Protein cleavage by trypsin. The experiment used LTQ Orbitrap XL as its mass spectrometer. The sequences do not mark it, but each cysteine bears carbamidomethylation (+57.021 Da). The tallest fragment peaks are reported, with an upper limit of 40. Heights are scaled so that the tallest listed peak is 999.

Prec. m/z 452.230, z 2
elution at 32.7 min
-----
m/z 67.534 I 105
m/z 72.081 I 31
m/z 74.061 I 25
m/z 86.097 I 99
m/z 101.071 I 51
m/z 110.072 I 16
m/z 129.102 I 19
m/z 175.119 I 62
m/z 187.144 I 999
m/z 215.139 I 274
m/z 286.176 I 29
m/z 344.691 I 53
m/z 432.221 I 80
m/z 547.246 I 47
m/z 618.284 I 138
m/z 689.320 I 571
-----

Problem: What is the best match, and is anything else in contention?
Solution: {"TLAADQER": "firm, 99%"}

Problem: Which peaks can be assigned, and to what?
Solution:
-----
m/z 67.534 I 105 unknown
m/z 72.081 I 31 unknown
m/z 74.061 I 25 a1
m/z 86.097 I 99 immonium L/I
m/z 101.071 I 51 immonium Q
m/z 110.072 I 16 unknown
m/z 129.102 I 19 unknown
m/z 175.119 I 62 y1
m/z 187.144 I 999 a2
m/z 215.139 I 274 b2
m/z 286.176 I 29 b3
m/z 344.691 I 53 unknown
m/z 432.221 I 80 y3
m/z 547.246 I 47 y4
m/z 618.284 I 138 y5
m/z 689.320 I 571 y6
-----

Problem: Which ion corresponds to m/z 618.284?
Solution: The signal at m/z 618.284 is annotated y5: the last 5 residues (ADQER), charge 1+.

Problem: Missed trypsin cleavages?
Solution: There are none.

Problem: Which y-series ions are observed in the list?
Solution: y1, y3, y4, y5 and y6.